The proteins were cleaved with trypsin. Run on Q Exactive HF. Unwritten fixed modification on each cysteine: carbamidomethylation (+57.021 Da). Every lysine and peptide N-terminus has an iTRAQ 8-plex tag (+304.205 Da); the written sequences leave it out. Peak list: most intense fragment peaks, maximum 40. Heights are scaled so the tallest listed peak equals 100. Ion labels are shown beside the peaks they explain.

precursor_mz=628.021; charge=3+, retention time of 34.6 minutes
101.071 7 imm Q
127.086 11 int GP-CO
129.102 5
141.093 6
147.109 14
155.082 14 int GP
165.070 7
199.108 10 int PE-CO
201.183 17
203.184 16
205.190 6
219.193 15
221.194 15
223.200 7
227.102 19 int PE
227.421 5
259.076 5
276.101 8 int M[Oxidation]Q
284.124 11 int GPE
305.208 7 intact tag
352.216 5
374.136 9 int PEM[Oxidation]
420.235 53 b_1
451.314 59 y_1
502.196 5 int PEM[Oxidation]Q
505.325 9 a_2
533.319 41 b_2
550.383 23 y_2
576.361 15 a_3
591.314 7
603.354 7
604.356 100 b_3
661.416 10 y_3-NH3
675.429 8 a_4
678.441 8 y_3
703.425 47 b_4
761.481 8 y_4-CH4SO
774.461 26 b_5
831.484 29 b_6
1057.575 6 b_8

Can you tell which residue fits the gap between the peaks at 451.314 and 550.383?
Subtraction gives 99.069, which matches the residue mass of valine (V) (99.068).

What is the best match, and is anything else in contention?
1. DLAVAGPEM[Oxidation]QVK, probability 99%

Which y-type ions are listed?
y1, y2 and y3.

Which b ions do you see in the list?
b1, b2, b3, b4, b5, b6 and b8.

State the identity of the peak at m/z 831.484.
The annotation at m/z 831.484 is b_6, which stands for the first 6 residues (DLAVAG), charge 1+.

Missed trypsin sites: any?
Missed sites: 0.